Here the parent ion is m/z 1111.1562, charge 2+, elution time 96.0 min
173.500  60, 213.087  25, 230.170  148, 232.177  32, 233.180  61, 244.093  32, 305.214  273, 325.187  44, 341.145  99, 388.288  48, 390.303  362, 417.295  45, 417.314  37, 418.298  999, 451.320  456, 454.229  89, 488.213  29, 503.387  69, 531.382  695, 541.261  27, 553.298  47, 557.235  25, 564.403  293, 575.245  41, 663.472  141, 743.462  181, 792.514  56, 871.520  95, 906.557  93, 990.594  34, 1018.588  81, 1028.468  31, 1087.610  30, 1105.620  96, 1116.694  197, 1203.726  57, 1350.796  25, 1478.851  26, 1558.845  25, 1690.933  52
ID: (+304.21)-ILPDQFSPLNEVLK(+304.21), almost certain, 99%
Explained intensity: 90%
Cleavages seen: 11 of 13
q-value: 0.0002
Source protein: DmX-like protein 1 (Dmxl1, A0A8I5ZU67)
Location: 3044-3057
Protein's organism: Rattus norvegicus
Fragment assignments: 418.298 b1+ | 531.382 b2+ | 451.320 y1+ | 390.303 a1+ | 564.403 y2+ | 305.214 tag ion | 1116.694 y7+ | 743.462 b4+ | 663.472 y3+ | 341.145 internal-PDQ | 1105.620 b7+ | 871.520 b5+ | 906.557 y5+ | 454.229 internal-LPDQ | 1018.588 b6+ | 503.387 a2+ | 1203.726 y8+ | 792.514 y4+ | 1690.933 y12+ | 553.298 internal-PLNEV | 325.187 internal-PLN | 575.245 internal-PDQFS | 990.594 a6+ | 244.093 internal-DQ | 1087.610 b7-H2O+ | 488.213 internal-PDQF | 1478.851 y10+ | 1558.845 b11+ | 1350.796 y9+ | 213.087 internal-PD

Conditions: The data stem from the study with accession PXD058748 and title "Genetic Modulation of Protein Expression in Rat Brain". The specimen is from Rattus norvegicus. Sample details: material: whole brain. Digestion was done with trypsin. For these measurements the instrument was Orbitrap Fusion and fragmentation was done by HCD.